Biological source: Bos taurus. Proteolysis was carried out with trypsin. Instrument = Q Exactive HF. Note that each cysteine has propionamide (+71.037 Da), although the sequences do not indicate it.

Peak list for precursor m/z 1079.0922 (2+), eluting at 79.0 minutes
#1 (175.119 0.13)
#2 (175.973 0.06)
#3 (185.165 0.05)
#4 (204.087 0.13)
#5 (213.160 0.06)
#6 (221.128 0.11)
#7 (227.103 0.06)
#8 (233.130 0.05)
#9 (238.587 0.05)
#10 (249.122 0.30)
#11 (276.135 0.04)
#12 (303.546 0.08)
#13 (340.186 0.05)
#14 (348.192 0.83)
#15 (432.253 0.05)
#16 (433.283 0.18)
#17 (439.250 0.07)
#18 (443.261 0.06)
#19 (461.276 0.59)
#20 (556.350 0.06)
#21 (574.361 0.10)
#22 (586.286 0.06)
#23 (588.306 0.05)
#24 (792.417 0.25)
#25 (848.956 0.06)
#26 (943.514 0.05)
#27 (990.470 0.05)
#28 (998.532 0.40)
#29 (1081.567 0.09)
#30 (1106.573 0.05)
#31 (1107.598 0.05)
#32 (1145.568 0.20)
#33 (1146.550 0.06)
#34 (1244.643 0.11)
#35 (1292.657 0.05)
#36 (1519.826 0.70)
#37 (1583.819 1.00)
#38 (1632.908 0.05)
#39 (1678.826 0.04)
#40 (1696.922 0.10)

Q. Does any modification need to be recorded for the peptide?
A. Yes; oxidation on M10.

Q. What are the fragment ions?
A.
y1 +R 175.119
y4 +ASV 432.253
y9 998.532
y10 +M[+15.9949] 1145.568
y11 +V 1244.643
y14 +PEL 1583.819
y14++ 792.417
y15 +I 1696.922
y15++ 848.956
b2 +TF 249.122
b3 +V 348.192
b4 +I 461.276
b5 +I 574.361
y14-CH4SO 1519.826
y15-CH4SO 1632.908
b4-H2O 443.261
b5-H2O 556.350
a2 221.128
a4 433.283
int. VI-CO 185.165
int. VI 213.160
int. PE 227.103
int. IPE 340.186
int. PELVM[+15.9949] 586.286

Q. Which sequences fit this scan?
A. {"TFVIIPELVM[+15.9949]PNQQVASVR": "99%"}

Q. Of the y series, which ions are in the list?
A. y1, y4, y9, y10, y11, y14 and y15.

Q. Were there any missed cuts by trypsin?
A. No.

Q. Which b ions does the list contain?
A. b2, b3, b4 and b5.